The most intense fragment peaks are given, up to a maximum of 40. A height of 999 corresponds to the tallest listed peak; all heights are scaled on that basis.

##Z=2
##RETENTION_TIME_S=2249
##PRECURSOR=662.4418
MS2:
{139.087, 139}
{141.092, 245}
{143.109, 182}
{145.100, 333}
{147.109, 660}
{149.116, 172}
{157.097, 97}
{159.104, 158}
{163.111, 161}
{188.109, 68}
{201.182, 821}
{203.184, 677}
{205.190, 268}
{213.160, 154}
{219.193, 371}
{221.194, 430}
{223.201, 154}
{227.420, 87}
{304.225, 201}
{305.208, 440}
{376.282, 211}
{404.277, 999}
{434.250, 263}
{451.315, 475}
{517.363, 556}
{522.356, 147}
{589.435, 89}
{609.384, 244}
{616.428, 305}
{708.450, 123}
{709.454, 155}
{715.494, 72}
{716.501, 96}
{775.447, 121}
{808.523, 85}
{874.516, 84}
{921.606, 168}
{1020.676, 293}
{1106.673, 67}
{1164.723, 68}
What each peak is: 305.208 = intact tag, 376.282 = a1, 404.277 = b1, 451.315 = y1, 517.363 = b2, 522.356 = y2, 609.384 = y3, 616.428 = b3, 708.450 = y4, 715.494 = b4
Best match: (+304.21)-VLVVSAK(+304.21) (confident, 99%)
Formula: C47[13C]14H110N14[15N]2O15 | Theoretical neutral mass: 1322.8747 Da | Backbone bonds with an ion: 6 of 6 | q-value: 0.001 | Neutral mass: 1322.869 Da

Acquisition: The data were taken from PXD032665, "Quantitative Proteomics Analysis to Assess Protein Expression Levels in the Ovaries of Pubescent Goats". Species: Capra hircus. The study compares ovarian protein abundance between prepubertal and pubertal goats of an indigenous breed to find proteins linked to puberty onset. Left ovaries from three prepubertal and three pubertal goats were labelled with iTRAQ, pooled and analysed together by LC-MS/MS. Conditions of this sample: strain: Anhui white goat; material: ovary; itraq mix: prepubertal and pubertal ovaries. Digestion enzyme: trypsin. Source instrument: Q Exactive HF.